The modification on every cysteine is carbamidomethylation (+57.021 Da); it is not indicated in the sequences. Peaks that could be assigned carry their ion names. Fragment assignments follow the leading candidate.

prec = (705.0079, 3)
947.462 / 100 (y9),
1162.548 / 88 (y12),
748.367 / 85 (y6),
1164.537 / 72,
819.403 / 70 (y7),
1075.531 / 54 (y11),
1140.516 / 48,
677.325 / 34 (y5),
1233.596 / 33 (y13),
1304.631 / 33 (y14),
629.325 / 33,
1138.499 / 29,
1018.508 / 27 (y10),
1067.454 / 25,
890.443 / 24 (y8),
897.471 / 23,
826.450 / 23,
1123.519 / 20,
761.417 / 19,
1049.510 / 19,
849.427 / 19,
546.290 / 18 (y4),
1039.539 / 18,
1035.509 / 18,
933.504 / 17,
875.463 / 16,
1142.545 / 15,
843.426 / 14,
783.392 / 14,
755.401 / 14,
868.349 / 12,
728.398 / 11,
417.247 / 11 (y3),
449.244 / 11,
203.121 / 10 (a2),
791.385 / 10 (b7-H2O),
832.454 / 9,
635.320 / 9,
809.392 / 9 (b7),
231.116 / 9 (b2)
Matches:
1. MVVSTYQAASGAGAAAMEELR | 0.99
Modified residues: none
Molecular formula: C88H145N25O31S2
Precursor error: +1.8 ppm
Bond coverage: 13 of 20
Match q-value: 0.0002
Observed mass: 2112.002 Da
Residues whose order the peaks leave open: M1-V2, V3-Q7, E19-R21

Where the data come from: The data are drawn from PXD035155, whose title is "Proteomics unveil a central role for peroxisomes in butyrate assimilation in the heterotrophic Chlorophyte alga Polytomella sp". Sample from Polytomella sp. SAG 198.80. Sample details: strain: SAG 198.80; material: cells; medium: HBP medium with butyrate (1 gC/L); time: exponential growth phase. The peptides result from digestion with trypsin. Source instrument: Q Exactive HF.